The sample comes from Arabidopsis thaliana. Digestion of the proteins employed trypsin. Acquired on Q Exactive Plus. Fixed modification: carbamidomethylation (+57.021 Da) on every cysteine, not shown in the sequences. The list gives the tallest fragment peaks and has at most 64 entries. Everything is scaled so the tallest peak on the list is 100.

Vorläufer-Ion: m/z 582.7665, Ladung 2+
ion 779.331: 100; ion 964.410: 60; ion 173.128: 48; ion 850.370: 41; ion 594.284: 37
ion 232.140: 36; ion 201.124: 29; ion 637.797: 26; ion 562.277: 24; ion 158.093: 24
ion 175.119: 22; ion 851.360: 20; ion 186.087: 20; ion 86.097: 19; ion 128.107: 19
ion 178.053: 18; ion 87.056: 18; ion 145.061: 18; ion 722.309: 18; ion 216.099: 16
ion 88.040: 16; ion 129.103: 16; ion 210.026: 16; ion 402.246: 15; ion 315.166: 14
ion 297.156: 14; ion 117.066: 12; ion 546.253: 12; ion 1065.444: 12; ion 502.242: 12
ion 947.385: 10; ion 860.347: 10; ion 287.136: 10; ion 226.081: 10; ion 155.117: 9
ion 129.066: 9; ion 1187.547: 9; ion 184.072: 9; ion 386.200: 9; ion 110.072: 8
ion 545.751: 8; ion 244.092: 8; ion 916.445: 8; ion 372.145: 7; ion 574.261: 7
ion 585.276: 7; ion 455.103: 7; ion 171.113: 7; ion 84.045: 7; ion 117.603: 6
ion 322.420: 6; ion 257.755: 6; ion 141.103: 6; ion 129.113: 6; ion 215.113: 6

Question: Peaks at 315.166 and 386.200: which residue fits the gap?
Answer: The gap is 71.034, which matches alanine (A), residue mass 71.037.

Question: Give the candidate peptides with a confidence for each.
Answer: VTNAGCCGIGR
Confidence: 99%

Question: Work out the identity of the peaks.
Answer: immonium L/I at 86.097 | immonium N at 87.056 | AG internal at 129.066 | immonium R at 129.113 | y1-NH3 at 158.093 | GI internal at 171.113 | a2 at 173.128 | y1 at 175.119 | NA internal at 186.087 | b2 at 201.124 | y2-NH3 at 215.113 | TN internal at 216.099 | y2 at 232.140 | TNA internal at 287.136 | b3-H2O at 297.156 | b3 at 315.166 | b4 at 386.200 | y4 at 402.246 | y5 at 562.277 | y6 at 722.309 | y7 at 779.331 | y8 at 850.370 | y9-NH3 at 947.385 | y9 at 964.410